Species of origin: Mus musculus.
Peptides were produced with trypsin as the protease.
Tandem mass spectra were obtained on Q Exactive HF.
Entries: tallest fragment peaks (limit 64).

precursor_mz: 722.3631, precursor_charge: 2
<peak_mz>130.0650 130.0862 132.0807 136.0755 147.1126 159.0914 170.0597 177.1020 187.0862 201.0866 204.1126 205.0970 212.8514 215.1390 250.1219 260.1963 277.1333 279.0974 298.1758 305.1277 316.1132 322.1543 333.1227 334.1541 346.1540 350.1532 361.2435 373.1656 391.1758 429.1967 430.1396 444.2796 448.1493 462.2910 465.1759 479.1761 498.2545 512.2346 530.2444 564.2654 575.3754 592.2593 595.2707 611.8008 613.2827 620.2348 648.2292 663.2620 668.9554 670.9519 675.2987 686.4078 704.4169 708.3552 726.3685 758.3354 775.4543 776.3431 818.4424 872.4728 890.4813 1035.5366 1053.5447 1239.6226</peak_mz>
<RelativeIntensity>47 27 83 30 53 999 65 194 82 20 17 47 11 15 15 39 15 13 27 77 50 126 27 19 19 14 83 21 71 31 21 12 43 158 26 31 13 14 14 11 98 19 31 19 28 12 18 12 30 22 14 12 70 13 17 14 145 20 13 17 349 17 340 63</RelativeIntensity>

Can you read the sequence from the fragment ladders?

Converting the precursor at m/z 722.3631 (2+) to neutral mass gives 1442.712 Da.

y ions: C-terminus first, starting mass water plus a proton (19.018):
y1 147.1126: +128.0948 = K
y2 260.1963: +113.0837 = L/I
y3 361.2435: +101.0472 = T
y4 462.2910: +101.0475 = T
y5 575.3754: +113.0844 = L/I
y6 704.4169: +129.0415 = E
y7 775.4543: +71.0374 = A
y8 890.4813: +115.0270 = D
y9 1053.5447: +163.0634 = Y
y10 1239.6226: +186.0779 = W
Subtract the last y ion from the whole peptide (MH+): 204.10 = a gap (could be F + G, in either order)

b series, reading in from the N-terminus, initial value a proton (1.007):
b2 205.0970: +204.0897 = a gap (could be F + G, in either order)
b3 391.1758: +186.0788 = W

Together the steps give (204.0897 Da)WYDAELTTLK, with each open stretch written as its mass. Leu and Ile weigh the same, so both are written L.

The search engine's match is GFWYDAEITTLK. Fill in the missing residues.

204.0897: GF, 204.090 by calculation
Calculated mass 1442.708 Da; observed 1442.712 Da.

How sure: very high
Interpreted peaks: 159.0914 (immonium W); 890.4813 (y8); 1053.5447 (y9); 177.1020 (a2); 462.2910 (y4); 775.4543 (y7); 575.3754 (y5); 361.2435 (y3); 187.0862 (b2-H2O); 391.1758 (b3); 704.4169 (y6); 1239.6226 (y10); 147.1126 (y1); 316.1132 (int(DAE)); 205.0970 (b2); 260.1963 (y2); 429.1967 (int(DAEI)); 479.1761 (int(YDAE)); 136.0755 (immonium Y); 130.0862 (y1-NH3); 465.1759 (int(WYD)); 373.1656 (b3-H2O); 201.0866 (int(AE)); 334.1541 (int(FW)); 611.8008 (y10-NH3++); 1035.5366 (y9-H2O); 872.4728 (y8-H2O); 215.1390 (int(IT)); 279.0974 (int(YD)); 444.2796 (y4-H2O); 686.4078 (y6-H2O)